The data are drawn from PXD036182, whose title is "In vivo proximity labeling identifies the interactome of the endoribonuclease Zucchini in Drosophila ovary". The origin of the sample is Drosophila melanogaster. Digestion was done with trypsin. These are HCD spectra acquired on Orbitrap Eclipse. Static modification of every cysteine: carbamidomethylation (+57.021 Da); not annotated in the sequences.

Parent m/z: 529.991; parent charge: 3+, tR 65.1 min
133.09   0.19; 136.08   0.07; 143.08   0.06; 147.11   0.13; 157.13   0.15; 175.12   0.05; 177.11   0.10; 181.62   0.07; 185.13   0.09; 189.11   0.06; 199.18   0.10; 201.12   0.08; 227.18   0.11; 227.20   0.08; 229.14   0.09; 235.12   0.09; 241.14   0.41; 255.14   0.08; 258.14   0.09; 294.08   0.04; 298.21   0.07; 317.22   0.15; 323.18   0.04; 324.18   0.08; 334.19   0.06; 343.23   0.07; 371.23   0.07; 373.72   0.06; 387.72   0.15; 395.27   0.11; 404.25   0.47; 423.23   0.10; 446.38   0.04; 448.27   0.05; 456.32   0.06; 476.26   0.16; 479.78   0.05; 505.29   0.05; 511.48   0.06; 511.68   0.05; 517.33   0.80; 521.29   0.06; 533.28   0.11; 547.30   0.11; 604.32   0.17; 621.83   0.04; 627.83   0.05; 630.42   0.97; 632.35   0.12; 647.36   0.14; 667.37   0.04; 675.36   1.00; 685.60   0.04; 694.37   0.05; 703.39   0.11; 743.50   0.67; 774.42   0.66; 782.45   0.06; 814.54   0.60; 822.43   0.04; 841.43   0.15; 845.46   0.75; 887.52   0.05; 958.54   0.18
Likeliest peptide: AAPHVAGAVALLISGLK
Probability correct: 0.99
Other candidates: -
Modified residues: none | Formula: C73H126N20O19 | Backbone bonds with an ion: 12 of 16 | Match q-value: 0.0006 | Protein's organism: Drosophila melanogaster | Specificity: one end was not made by the enzyme
Fragment assignments:
- 675.36: b8
- 630.42: y6
- 517.33: y5
- 845.46: b10
- 743.50: y7
- 774.42: b9
- 814.54: y8
- 404.25: y4
- 958.54: b11
- 604.32: b7
- 476.26: b5
- 387.72: b9++
- 317.22: y3
- 157.13: internal AL-CO
- 647.36: a8
- 147.11: y1
- 547.30: b6
- 533.28: internal PHVAGA
- 227.18: internal LL
- 423.23: b10++
- 199.18: internal LL-CO
- 258.14: internal ISG
- 185.13: internal AL
- 235.12: internal PH
- 201.12: internal IS
- 298.21: internal ALL
- 371.23: internal LISG
- 334.19: internal PHV
- 143.08: b2
- 479.78: b11++
- 448.27: a5